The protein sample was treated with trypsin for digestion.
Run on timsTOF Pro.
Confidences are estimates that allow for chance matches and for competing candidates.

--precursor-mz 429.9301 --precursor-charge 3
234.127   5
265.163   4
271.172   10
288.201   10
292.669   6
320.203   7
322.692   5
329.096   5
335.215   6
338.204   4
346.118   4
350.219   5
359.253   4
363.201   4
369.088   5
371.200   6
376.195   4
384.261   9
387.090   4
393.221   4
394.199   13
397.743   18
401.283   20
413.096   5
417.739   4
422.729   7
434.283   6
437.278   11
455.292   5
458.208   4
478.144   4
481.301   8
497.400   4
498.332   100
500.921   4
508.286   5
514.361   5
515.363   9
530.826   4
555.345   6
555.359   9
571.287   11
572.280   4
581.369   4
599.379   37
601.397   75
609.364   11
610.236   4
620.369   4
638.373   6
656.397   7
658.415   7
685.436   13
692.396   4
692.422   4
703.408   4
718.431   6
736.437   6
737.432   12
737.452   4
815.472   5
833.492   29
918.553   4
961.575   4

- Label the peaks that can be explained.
  y2-NH3 271.17 | y2 288.20 | y3-NH3 384.26 | y3 401.28 | b4-H2O 437.28 | b4 455.29 | y8^2+ 481.30 | y4 498.33 | y9^2+ 530.83 | y5-H2O 581.37 | y5 599.38 | y6-H2O 718.43 | y6 736.44 | y7-H2O 815.47 | y7 833.49 | y8 961.58

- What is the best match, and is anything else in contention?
  QVVKPHTPLIR, 99%

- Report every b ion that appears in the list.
  b4.